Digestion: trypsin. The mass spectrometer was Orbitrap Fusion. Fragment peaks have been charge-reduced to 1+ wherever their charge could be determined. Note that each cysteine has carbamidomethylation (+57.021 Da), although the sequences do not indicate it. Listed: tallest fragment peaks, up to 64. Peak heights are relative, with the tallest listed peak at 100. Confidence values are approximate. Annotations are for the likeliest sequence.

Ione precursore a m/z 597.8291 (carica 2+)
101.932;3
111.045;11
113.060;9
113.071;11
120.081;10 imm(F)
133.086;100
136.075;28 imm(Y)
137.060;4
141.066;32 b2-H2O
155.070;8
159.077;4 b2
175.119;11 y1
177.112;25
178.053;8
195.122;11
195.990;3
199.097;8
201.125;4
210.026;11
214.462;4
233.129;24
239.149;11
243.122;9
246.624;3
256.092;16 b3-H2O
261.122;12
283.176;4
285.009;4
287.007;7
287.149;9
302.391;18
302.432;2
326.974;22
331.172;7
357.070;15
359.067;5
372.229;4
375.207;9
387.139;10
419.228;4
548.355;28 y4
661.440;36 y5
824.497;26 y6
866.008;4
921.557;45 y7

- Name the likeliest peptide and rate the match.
  1) GTDPYLFLLR	99%